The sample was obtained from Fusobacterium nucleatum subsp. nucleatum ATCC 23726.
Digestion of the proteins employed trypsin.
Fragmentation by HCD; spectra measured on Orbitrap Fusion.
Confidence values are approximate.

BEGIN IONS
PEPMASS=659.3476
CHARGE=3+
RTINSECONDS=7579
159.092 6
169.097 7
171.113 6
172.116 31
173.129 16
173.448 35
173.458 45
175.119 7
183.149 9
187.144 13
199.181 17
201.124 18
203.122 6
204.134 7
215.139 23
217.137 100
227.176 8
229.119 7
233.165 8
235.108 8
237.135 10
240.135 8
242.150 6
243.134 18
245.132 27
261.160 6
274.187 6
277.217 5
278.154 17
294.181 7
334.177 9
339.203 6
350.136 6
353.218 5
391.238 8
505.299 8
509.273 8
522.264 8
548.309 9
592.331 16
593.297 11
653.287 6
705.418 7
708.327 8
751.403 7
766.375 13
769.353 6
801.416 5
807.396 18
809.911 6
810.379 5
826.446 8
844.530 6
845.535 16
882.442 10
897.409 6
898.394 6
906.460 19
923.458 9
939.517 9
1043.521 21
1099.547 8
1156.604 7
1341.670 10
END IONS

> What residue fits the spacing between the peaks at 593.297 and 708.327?
Taking the difference yields 115.030, in agreement with aspartate (D), residue mass 115.027.

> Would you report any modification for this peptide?
No reportable modification.

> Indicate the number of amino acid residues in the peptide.
It contains 17 residues.

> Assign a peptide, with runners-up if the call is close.
1. MLLEYGLIHVVDSDLMK, 0.99

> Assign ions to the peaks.
217.137 a2; 245.132 b2; 278.154 y2; 334.177 internal-YGL; 350.136 internal-EYG; 391.238 y3; 522.264 y9^2+; 593.297 y5; 708.327 y6; 807.396 y7; 809.911 y14^2+; 906.460 y8; 1043.521 y9; 1156.604 y10

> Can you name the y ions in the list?
y2, y3, y5, y6, y7, y8, y9, y10 and y14.

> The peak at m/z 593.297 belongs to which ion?
Ion y5 is the peak at m/z 593.297: the last 5 residues (SDLMK), charge 1+.

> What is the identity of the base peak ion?
m/z 217.137, ion a2, the first 2 residues (ML), charge 1+, minus CO.

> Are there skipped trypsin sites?
Count: 0.